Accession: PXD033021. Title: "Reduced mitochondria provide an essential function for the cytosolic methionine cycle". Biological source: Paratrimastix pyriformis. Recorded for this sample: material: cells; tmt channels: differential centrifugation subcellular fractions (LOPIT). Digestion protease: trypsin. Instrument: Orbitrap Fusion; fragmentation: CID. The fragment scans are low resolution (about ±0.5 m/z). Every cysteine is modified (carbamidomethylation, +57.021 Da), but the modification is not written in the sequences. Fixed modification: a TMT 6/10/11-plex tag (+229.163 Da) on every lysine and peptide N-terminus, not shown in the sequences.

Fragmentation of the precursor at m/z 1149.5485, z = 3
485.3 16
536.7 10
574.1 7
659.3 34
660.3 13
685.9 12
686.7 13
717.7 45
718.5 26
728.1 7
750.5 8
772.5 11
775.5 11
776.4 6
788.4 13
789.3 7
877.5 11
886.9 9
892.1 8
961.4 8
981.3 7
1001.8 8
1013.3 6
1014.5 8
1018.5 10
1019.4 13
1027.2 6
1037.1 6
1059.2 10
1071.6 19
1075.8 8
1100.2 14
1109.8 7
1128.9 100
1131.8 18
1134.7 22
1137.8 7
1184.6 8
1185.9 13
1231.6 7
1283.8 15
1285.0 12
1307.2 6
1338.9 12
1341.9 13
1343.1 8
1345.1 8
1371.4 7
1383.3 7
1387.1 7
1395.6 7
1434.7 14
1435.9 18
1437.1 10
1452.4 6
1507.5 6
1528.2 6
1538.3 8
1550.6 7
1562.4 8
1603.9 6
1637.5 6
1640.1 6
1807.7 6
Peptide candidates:
1. AALATDLEGLVGWLEEDPGM[+15.9949]DTEEPYHSR, 98%
Mods: oxidation on M20 | Error: +1.4 ppm | Source protein: Hypoxia up-regulated protein 1 (PAPYR_1674, A0ABQ8UYX5) | Residues: 843-871 | Organism: Paratrimastix pyriformis | Observed mass: 3445.624 Da | Order not fixed by the main ion series: A1-A2, A4-T5, L7-E8, G12-W13, P18-D21, T22-E23, P25-R29
Matched peaks:
717.7	y12^2
659.3	y5
1071.6	b9
1131.8	y19^2
485.3	b3
1283.8	b11
1434.7	y12
788.4	y6
660.3	y5 M+1
1285.0	b11 M+1
772.5	b6
775.5	y13^2
1018.5	y8
961.4	y16^2
1014.5	b8
1538.3	y27^2
1184.6	b10
1395.6	y24^2
789.3	y6 M+1
1640.1	b14
1807.7	y15